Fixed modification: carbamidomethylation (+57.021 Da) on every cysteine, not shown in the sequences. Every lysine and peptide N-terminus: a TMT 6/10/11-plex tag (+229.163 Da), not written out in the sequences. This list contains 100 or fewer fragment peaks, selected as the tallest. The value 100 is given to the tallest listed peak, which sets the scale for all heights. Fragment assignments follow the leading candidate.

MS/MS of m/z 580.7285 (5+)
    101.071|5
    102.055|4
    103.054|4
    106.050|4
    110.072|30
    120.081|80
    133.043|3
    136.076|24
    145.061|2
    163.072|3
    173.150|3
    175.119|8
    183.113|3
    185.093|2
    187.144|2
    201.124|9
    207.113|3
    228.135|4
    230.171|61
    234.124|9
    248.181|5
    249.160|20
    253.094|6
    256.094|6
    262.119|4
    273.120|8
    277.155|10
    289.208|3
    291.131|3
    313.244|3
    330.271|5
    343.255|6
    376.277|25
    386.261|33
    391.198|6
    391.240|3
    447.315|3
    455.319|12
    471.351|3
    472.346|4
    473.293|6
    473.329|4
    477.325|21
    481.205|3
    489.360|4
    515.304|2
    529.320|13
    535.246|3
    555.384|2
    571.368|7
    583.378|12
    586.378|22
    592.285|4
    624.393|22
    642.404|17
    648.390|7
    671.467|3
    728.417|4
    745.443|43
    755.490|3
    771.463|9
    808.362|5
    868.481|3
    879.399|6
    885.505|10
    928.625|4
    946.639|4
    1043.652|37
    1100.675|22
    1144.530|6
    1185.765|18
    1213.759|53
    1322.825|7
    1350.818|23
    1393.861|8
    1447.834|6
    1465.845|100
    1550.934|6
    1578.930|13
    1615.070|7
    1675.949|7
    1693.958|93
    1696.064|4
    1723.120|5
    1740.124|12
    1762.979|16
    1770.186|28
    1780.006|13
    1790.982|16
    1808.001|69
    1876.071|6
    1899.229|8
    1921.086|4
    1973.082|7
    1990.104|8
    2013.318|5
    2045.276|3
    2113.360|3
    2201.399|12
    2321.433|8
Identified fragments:
- imm. Q, 101.071
- y1, 106.050
- imm. H, 110.072
- imm. F, 120.081
- y2-H2O, 145.061
- y2, 163.072
- int. IS-H2O, 183.113
- int. IS, 201.124
- int. NI, 228.135
- cleaved tag, 230.171
- int. HD, 253.094
- y3-H2O, 273.120
- y3, 291.131
- b1, 343.255
- int. PK, 455.319
- int. DK, 473.293
- int. HDLD, 481.205
- b3, 571.368
- int. PKQ, 583.378
- int. IDK, 586.378
- y4, 648.390
- y5-NH3, 728.417
- y5, 745.443
- b4, 928.625
- b5, 1043.652
- b6, 1100.675
- a7, 1185.765
- b7, 1213.759
- a8, 1322.825
- b8, 1350.818
- b9-H2O, 1447.834
- b9, 1465.845
- a10, 1550.934
- b10, 1578.930
- b11-H2O, 1675.949
- b11, 1693.958
- a12, 1780.006
- b12-NH3, 1790.982
- b12, 1808.001
- b13, 1921.086
- b14-H2O, 1990.104
Ranking: {"IIDKN[Deamidated]GIHDLDNISFPKQGS": "99%"}
PTMs: deamidation on N5 | Elemental formula: C121[13C]12H214N29[15N]3O39 | Calculated mass: 2898.6060 Da | Error: +0.1 ppm | Protein: Proteasome subunit beta type-2 (PSMB2, P49721) | Location: 182-201

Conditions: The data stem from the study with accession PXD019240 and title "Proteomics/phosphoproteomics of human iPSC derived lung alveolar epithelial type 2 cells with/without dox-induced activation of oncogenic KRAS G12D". The specimen is from Homo sapiens. Recorded for this sample: strain: iPSC line with NKX2-1 GFP and SFTPC tdTomato reporters; material: iPSC-derived alveolar epithelial type 2 cells; genotype: doxycycline-inducible KRAS G12D in AAVS1; extract: whole proteome; tmt mix: doxycycline vs vehicle. Enzyme used for proteolysis: trypsin. Data were collected on Q Exactive HF-X. Where isotope peaks gave a fragment's charge, it was converted to its singly charged m/z.